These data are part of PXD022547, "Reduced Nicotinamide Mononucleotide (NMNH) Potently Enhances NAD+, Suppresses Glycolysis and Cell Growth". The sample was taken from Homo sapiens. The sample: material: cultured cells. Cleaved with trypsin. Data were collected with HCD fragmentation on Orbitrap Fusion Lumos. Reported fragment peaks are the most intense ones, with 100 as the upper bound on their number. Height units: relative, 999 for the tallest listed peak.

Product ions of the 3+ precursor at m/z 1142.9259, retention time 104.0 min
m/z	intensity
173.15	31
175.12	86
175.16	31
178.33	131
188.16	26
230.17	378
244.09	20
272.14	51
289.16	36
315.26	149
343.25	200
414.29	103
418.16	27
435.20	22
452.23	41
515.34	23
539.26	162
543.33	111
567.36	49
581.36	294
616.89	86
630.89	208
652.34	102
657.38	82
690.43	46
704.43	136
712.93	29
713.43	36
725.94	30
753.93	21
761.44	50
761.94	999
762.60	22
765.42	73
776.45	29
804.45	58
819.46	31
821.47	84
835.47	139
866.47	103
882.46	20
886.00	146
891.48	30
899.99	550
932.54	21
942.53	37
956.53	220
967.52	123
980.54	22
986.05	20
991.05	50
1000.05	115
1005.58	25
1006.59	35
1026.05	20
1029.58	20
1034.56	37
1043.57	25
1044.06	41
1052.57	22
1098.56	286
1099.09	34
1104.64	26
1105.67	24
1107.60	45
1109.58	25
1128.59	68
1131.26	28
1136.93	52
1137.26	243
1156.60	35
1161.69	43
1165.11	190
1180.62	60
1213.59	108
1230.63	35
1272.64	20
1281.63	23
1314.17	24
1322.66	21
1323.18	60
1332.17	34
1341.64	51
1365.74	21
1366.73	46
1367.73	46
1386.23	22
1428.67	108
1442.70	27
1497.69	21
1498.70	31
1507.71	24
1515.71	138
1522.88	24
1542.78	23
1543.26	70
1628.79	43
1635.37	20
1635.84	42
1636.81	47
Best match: [TMT6plex]-IAENFK[TMT6plex]VFDFELSSQDMTTLLSYNR
Confidence in the match: confident
Also possible: n/a
PTMs: a TMT 6/10/11-plex tag on the N-terminus and a TMT 6/10/11-plex tag on K6 | Elemental formula: C149[13C]8H242N34[15N]2O47S | Calculated mass: 3425.7583 Da | Error: -0.7 ppm | Share of listed intensity explained: 77% | Cleavages seen: 24 of 24 | Protein: Aldo-keto reductase family 1 member B1 (AKR1B1, P15121) | Measured neutral mass: 3425.756 Da | Order not fixed by the main ion series: none
Ion assignments:
y1 175.12
intact tag 230.17
internal-EN 244.09
y2-NH3 272.14
y2 289.16
a1 315.26
b1 343.25
b2 414.29
y3-NH3 435.20
y3 452.23
a3 515.34
y4 539.26
b3 543.33
b6 2+ 581.36
b7 2+ 630.89
y5 652.34
b4 657.38
b8 2+ 704.43
b9 2+ 761.94
y6 765.42
a5 776.45
b5 804.45
b10 2+ 835.47
y7 866.47
b11-NH3 2+ 891.48
b11 2+ 899.99
b12 2+ 956.53
y8 967.52
b13-H2O 2+ 991.05
b13 2+ 1000.05
b14-H2O 2+ 1034.56
b14 2+ 1043.57
b14 2+ isotope 1044.06
y9 1098.56
b15-NH3 2+ 1099.09
b15 2+ 1107.60
parent-H2O 3+ 1136.93
parent-NH3 3+ 1137.26
b16-NH3 2+ 1156.60
b6 1161.69
b16 2+ 1165.11
y10 1213.59
b17 2+ 1230.63
b18-NH3 2+ 1272.64
y11 1341.64
y12 1428.67
y13-H2O 1497.69
y13-H2O isotope 1498.70
y13 1515.71
y24 2+ 1542.78
y14 1628.79